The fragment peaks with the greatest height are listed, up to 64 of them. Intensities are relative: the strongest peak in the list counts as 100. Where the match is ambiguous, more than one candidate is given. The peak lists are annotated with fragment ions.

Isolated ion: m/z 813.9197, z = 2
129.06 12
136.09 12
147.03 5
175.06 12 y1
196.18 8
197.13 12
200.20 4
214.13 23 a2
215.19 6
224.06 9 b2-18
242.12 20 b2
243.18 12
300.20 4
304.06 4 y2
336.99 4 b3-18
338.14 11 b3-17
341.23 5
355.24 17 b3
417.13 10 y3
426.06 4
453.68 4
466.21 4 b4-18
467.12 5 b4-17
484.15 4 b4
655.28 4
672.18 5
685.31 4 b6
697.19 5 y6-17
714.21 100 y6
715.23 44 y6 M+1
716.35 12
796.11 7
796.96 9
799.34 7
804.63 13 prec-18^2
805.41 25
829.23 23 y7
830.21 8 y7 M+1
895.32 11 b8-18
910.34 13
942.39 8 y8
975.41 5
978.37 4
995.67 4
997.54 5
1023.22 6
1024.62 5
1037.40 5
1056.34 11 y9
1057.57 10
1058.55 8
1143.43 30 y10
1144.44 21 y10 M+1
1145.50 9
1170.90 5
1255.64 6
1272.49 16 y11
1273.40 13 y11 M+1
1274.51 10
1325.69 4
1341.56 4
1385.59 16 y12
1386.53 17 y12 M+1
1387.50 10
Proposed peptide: QLLESNLDPAELER
Estimated probability: 99%
Other contenders: -
Modified residues: none
Formula: C69H115N19O26
Monoisotopic mass: 1625.8261 Da
Precursor mass error: -0.7 ppm
Backbone bonds with an ion: 10 of 13
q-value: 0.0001
Observed mass: 1625.825 Da

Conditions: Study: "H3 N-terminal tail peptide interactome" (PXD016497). The sample originates from Xenopus laevis. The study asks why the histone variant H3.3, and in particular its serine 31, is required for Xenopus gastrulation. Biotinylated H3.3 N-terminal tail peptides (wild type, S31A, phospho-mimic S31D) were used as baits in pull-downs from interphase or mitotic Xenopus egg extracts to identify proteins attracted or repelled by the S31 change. The sample: material: egg extract; extract: biotinylated H3.3 N-terminal tail peptide pull-down, streptavidin beads. Protease used: trypsin. Peptides were fragmented with HCD and the spectra were recorded on Orbitrap Fusion. Fragment m/z values are accurate only to about 0.5.